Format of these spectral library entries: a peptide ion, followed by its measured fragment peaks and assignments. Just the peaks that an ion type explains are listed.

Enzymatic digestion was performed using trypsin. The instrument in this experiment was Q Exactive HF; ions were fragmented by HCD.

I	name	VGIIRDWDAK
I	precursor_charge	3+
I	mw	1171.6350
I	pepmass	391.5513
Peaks
m/z 129.10, intensità 51 [a2]
m/z 130.09, intensità 24 [y1-NH3]
m/z 143.12, intensità 15 [int GI-CO]
m/z 147.11, intensità 42 [y1]
m/z 157.10, intensità 7 [b2]
m/z 159.09, intensità 2 [immonium W]
m/z 171.11, intensità 2 [int GI]
m/z 200.14, intensità 11 [y2-H2O]
m/z 201.12, intensità 3 [y2-NH3]
m/z 218.15, intensità 100 [y2]
m/z 251.12, intensità 9 [y4-H2O++]
m/z 333.18, intensità 2 [y3]
m/z 452.24, intensità 7 [y7++]
m/z 508.78, intensità 10 [y8++]
m/z 519.25, intensità 9 [y4]
m/z 528.29, intensità 3 [y9-H2O++]
m/z 528.78, intensità 3 [y9-NH3++]
m/z 537.29, intensità 64 [y9++]
m/z 903.46, intensità 3 [y7]
END
ID confidence: near certain, 99%

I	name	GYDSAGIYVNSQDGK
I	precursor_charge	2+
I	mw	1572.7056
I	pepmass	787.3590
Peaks
m/z 129.10, intensità 12 [y1-H2O]
m/z 136.08, intensità 33 [immonium Y]
m/z 186.12, intensità 54 [y2-H2O]
m/z 193.10, intensità 51 [a2]
m/z 203.07, intensità 6 [int DS]
m/z 204.13, intensità 11 [y2]
m/z 214.12, intensità 43 [int VN]
m/z 216.10, intensità 5 [int SQ]
m/z 221.09, intensità 29 [b2]
m/z 279.10, intensità 4 [int YD]
m/z 313.11, intensità 5 [int SQD-H2O]
m/z 319.16, intensità 14 [y3]
m/z 329.18, intensità 5 [int SAGI]
m/z 331.12, intensità 15 [int SQD]
m/z 336.12, intensità 27 [b3]
m/z 405.14, intensità 11 [b4-H2O]
m/z 423.15, intensità 11 [b4]
m/z 447.22, intensità 5 [y4]
m/z 476.18, intensità 5 [b5-H2O]
m/z 534.26, intensità 22 [y5]
m/z 551.21, intensità 7 [b6]
m/z 631.27, intensità 5 [y6-NH3]
m/z 636.29, intensità 7 [a7]
m/z 646.29, intensità 11 [b7-H2O]
m/z 648.29, intensità 45 [y6]
m/z 664.29, intensità 6 [b7]
m/z 747.36, intensità 37 [y7]
m/z 893.41, intensità 4 [y8-NH3]
m/z 910.43, intensità 100 [y8]
m/z 1023.51, intensità 19 [y9]
m/z 1080.53, intensità 72 [y10]
m/z 1151.57, intensità 17 [y11]
m/z 1238.59, intensità 6 [y12]
m/z 1353.63, intensità 7 [y13]
END
ID confidence: near certain, 99%